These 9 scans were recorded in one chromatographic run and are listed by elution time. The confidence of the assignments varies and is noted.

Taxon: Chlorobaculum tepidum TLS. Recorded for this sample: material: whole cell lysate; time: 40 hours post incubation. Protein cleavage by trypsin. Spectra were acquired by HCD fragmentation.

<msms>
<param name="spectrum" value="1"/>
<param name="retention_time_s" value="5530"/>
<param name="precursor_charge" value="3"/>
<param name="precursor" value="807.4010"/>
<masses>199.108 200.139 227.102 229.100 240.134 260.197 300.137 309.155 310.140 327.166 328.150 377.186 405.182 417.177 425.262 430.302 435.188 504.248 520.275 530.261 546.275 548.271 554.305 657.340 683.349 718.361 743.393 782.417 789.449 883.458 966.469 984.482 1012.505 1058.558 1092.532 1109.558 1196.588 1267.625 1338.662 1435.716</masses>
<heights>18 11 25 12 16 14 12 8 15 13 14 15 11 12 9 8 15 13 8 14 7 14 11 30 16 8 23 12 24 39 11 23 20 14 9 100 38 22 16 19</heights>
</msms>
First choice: ASAKPMAPETPAASPETVEEHIR at M+1 - 0.99
Matched intensity: 73% | Protein match: DUF2934 domain-containing protein (CT1201, Q8KD53) | Measured neutral mass: 2419.181 Da (M+1 peak)
Annotation: [(1109.56, "y9"), (883.46, "y7"), (1196.59, "y10"), (657.34, "b7"), (227.10, "internal PE"), (984.48, "b10"), (1267.63, "y11"), (1012.51, "y8"), (1435.72, "y13"), (199.11, "internal TP"), (240.13, "internal PAA"), (683.35, "y5"), (1338.66, "y12"), (310.14, "internal PET-H2O"), (328.15, "internal PET"), (327.17, "internal PAAS"), (300.14, "internal PMA"), (782.42, "y6"), (229.10, "internal PM"), (554.31, "y4"), (200.14, "internal AK"), (966.47, "b10-H2O"), (425.26, "y3"), (1092.53, "y9-NH3"), (718.36, "y13^2"), (546.28, "y9-H2O^2")]

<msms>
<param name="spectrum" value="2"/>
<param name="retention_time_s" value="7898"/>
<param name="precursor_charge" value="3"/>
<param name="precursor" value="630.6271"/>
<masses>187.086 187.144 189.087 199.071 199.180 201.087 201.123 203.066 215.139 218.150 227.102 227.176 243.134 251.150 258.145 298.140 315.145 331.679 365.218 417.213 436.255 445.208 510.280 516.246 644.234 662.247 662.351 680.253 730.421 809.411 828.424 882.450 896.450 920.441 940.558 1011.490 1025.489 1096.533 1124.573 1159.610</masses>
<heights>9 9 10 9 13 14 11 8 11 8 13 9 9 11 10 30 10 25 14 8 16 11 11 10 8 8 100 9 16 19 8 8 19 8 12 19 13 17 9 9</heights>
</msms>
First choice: STGEAM(ox)SLAESFPEAFAK at M+1 - 0.99
Matched intensity: 61% | Protein match: Carbamoyl-phosphate synthase, large subunit (carB2, Q8KC34) | Measured neutral mass: 1888.859 Da (M+1 peak)
Annotation: [(662.35, "y6"), (298.14, "internal PEA"), (331.68, "y6^2"), (896.45, "y8"), (809.41, "y7"), (1096.53, "y10"), (436.26, "y4"), (365.22, "y3"), (201.09, "internal EA"), (1025.49, "y9"), (227.10, "internal PE"), (445.21, "internal FPEA"), (201.12, "y2-NH3"), (189.09, "b2"), (516.25, "internal PEAFA"), (680.25, "b7"), (662.25, "b7-H2O"), (218.15, "y2")]

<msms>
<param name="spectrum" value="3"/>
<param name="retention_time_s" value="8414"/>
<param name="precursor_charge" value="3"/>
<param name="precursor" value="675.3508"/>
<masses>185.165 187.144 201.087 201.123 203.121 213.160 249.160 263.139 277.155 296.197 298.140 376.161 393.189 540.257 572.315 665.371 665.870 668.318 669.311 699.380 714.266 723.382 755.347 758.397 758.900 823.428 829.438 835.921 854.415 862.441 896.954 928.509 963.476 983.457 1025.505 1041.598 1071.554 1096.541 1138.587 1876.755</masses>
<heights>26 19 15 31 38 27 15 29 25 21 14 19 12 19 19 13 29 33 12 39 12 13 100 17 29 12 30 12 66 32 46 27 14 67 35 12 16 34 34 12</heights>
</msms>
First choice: VTSIDKANVLEVSQFW(diox)R - 0.85
Matched intensity: 47% | Protein match: 3-isopropylmalate dehydrogenase (leuB, P59028) | Measured neutral mass: 2023.031 Da
Annotation: [(755.35, "y5"), (983.46, "y7"), (854.42, "y6"), (1096.54, "y8"), (668.32, "y4"), (201.12, "b2"), (829.44, "b8"), (213.16, "internal VL"), (928.51, "b9"), (185.17, "internal VL-CO"), (376.16, "y2-NH3"), (540.26, "y3"), (393.19, "y2"), (1041.60, "b10")]

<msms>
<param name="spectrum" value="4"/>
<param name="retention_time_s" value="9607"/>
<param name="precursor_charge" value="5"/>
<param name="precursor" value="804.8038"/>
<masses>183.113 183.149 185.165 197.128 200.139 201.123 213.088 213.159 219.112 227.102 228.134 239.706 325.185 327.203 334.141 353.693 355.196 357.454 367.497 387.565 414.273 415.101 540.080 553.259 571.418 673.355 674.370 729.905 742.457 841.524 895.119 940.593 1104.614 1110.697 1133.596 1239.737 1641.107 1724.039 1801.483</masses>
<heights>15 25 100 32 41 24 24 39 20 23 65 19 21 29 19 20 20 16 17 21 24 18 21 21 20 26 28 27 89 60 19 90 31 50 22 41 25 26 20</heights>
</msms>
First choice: VINLEDGKWSLTEFADYM(ox)FSPTPKEPNLHQTPVAK at M+1 - 0.50 / VINLEDGKW(ox)SLTEFADYMFSPTPKEPNLHQTPVAK at M+1 - 0.10
Measured neutral mass: 4018.983 Da (M+1 peak)
Annotation (first sequence): [(185.17, "a2"), (200.14, "y2-H2O"), (213.16, "b2"), (1104.61, "y10"), (327.20, "b3"), (729.91, "y13^2"), (414.27, "y4"), (201.12, "y2-NH3"), (325.19, "internal PNL"), (355.20, "internal PKE"), (334.14, "internal FAD")]

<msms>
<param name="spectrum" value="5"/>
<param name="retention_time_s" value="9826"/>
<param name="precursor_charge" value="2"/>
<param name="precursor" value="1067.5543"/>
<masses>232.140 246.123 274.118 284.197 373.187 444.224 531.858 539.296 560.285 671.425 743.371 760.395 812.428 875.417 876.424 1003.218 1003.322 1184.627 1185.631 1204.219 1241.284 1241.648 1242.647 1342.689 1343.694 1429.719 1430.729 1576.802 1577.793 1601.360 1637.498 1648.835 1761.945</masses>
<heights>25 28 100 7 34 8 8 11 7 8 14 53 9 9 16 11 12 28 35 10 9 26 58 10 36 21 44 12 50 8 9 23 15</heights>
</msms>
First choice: SWVLAFSTGPVIDQGTIEGR at M+1 - 0.99
Matched intensity: 82% | Protein match: SbsA Ig-like domain-containing protein (CT2013, Q8KAY5) | Measured neutral mass: 2133.094 Da (M+1 peak)
Annotation: [(274.12, "b2"), (1242.65, "y12 isotope"), (760.40, "y7"), (1577.79, "y15 isotope"), (1430.73, "y14 isotope"), (1343.69, "y13 isotope"), (1185.63, "y11 isotope"), (373.19, "b3"), (1184.63, "y11"), (246.12, "a2"), (1241.65, "y12"), (232.14, "y2"), (1429.72, "y14"), (876.42, "y8 isotope"), (743.37, "y7-NH3"), (1576.80, "y15"), (539.30, "b5-H2O"), (1342.69, "y13"), (875.42, "y8"), (284.20, "internal VLA")]

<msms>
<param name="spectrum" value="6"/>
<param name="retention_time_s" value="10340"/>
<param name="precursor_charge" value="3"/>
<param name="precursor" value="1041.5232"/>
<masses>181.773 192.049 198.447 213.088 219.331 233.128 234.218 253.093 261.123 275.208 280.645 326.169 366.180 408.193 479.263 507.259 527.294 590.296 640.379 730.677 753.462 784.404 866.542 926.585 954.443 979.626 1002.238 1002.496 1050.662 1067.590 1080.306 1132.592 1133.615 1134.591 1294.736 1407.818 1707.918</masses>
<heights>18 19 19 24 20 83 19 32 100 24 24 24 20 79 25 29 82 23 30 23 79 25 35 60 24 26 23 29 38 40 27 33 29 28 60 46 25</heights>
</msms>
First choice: LSPYFVTNSETM(ox)EAELDEALILIHDKK - 0.90
Matched intensity: 44% | Protein match: Chaperonin GroEL (groEL, Q8KF02) | Measured neutral mass: 3121.548 Da | Peptide ends: one end was not made by the enzyme
Annotation: [(527.29, "y4"), (408.19, "internal PYF"), (753.46, "y6"), (1294.74, "y11"), (1407.82, "y12"), (1050.66, "y9"), (866.54, "y7"), (640.38, "y5"), (507.26, "internal PYFV"), (979.63, "y8"), (479.26, "internal LIHD"), (275.21, "y2"), (590.30, "b5-H2O"), (366.18, "internal IHD")]

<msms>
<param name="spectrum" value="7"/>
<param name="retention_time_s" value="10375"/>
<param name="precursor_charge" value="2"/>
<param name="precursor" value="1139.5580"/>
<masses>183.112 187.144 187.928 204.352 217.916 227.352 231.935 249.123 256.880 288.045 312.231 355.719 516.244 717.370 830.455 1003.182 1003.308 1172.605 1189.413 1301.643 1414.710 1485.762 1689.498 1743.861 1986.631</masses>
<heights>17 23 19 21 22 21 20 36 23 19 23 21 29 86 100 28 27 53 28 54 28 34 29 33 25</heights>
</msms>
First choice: ADVTFEEAIENIDIGGPSMLR at M+1 - 0.90
Matched intensity: 55% | Protein match: Bifunctional purine biosynthesis protein PurH (purH, Q8KFK6) | Measured neutral mass: 2277.101 Da (M+1 peak)
Annotation: [(830.46, "y8"), (717.37, "y7"), (1301.64, "y12"), (1172.61, "y11"), (249.12, "internal TF"), (1485.76, "y14"), (1743.86, "y16"), (516.24, "b5-H2O"), (1414.71, "y13")]

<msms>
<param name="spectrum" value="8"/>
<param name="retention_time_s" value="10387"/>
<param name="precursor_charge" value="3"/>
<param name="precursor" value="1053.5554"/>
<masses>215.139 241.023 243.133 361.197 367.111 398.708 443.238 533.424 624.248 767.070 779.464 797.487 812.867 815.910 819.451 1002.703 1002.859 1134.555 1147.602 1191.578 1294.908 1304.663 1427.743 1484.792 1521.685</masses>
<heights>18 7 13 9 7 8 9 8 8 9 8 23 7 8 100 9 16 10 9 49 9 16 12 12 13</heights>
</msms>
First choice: ELIALTRPGNSGFAGQVAALGEADPYVVWR at M+1 - 0.90
Matched intensity: 65% | Protein match: Carotenoid phi-ring synthase (crtU, Q8KFK3) | Measured neutral mass: 3157.644 Da (M+1 peak)
Annotation: [(819.45, "y6"), (1191.58, "y10"), (797.49, "b7"), (215.14, "a2"), (1304.66, "y11"), (243.13, "b2"), (1484.79, "b15"), (1134.56, "y9"), (443.24, "y3-NH3"), (361.20, "y2")]

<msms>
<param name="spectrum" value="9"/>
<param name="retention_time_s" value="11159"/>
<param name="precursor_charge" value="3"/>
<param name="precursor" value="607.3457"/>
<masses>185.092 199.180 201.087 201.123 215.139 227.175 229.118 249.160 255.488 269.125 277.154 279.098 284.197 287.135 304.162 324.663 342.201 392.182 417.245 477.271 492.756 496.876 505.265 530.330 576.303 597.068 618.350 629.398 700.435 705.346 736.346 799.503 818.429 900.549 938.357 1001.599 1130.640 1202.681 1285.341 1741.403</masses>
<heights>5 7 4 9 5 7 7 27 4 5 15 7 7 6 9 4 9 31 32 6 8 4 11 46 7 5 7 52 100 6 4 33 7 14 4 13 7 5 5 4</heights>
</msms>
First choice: IYDLLAETTVAVLLER at M+1 - 0.99
Matched intensity: 86% | Protein match: Rrf2 family protein (CT0525, Q8KF07) | Measured neutral mass: 1819.015 Da (M+1 peak)
Annotation: [(700.44, "y6"), (629.40, "y5"), (530.33, "y4"), (799.50, "y7"), (417.25, "y3"), (392.18, "b3"), (249.16, "a2"), (277.15, "b2"), (900.55, "y8"), (1001.60, "y9"), (505.27, "b4"), (342.20, "internal DLL"), (201.12, "internal TV"), (304.16, "y2"), (229.12, "internal DL"), (279.10, "internal YD"), (199.18, "internal LL-CO"), (618.35, "b5"), (284.20, "internal AVL"), (1130.64, "y10"), (818.43, "b7"), (227.18, "internal LL"), (287.14, "y2-NH3"), (477.27, "a4"), (201.09, "internal AE")]